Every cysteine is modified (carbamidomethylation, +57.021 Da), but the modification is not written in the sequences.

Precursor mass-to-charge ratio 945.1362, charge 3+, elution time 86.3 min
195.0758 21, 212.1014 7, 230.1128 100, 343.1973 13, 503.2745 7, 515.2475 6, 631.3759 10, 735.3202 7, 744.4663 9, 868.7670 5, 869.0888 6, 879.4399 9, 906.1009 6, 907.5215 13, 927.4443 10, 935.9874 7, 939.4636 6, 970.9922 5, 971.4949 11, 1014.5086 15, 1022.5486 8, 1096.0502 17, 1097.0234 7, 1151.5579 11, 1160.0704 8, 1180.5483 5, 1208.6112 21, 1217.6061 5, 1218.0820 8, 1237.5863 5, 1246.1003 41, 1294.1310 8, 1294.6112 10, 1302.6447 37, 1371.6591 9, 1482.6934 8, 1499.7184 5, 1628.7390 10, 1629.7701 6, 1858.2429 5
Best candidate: TQLGDQYSALKEQYGEDYLKEQVK
Conf.: 0.99
Competing matches: none close
Chemical formula: C125H193N31O44
Precursor mass error: +1.8 ppm
Matched intensity: 79%
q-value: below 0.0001
Species: Bacillus atrophaeus
Ions assigned: 212.1014 (b2-H2O+), 230.1128 (b2+), 343.1973 (b3+), 503.2745 (y4+), 515.2475 (b5+), 631.3759 (y5+), 744.4663 (y6+), 868.7670 (y22+++), 907.5215 (y7+), 939.4636 (precursor-NH3+++), 970.9922 (y16++), 971.4949 (y16++ isotope), 1014.5086 (y17++), 1022.5486 (y8+), 1096.0502 (y18++), 1151.5579 (y19-NH3++), 1160.0704 (y19++), 1208.6112 (y10+), 1217.6061 (y20++), 1237.5863 (y21-NH3++), 1246.1003 (y21++), 1294.1310 (y22-NH3++), 1294.6112 (b22++), 1302.6447 (y22++), 1371.6591 (y11+), 1482.6934 (y12-NH3+), 1499.7184 (y12+)

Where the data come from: Organism(s): Bacillus atrophaeus ATCC 9372. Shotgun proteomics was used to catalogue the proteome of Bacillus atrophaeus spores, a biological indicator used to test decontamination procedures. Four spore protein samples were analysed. Recorded for this sample: strain: ATCC 9372; material: spores; extract: SDS-PAGE single band, trypsin digest. Protein digestion was performed with trypsin. The instrument in this experiment was Q Exactive HF.